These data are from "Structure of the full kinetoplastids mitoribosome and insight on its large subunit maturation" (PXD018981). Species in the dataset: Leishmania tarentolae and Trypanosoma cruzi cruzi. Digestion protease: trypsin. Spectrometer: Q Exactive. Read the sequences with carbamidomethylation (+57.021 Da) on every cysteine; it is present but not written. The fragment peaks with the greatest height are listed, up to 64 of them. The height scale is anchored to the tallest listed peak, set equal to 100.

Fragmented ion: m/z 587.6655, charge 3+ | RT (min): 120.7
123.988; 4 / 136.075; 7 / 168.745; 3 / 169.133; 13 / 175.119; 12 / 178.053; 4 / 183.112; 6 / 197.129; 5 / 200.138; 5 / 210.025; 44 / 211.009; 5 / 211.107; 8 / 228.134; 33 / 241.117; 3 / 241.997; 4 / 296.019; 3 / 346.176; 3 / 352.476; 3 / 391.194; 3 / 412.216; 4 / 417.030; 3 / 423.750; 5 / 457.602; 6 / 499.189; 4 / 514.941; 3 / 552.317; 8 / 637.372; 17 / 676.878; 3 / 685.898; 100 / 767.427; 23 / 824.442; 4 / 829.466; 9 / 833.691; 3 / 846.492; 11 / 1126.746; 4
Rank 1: LNYPVASGIPAFISRR
Probability correct: 0.90
PTMs: none | Molecular formula: C81H129N23O21 | Theoretical neutral mass: 1759.9733 Da | Intensity explained: 73% | Backbone bonds with an ion: 7 of 15 | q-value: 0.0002 | Measured neutral mass: 1759.975 Da | Order not fixed by the main ion series: V5-A6, S7-I9, P10-R15
Peaks accounted for:
136.075	imm Y
169.133	internal PV-CO
175.119	y1+
197.129	internal PV
200.138	a2+
211.107	b2-NH3+
228.134	b2+
391.194	b3+
412.216	internal PVASG
423.750	y7++
457.602	y13+++
552.317	y10++
637.372	y12++
685.898	y13++
767.427	y14++
824.442	y15++
829.466	y7-NH3+
846.492	y7+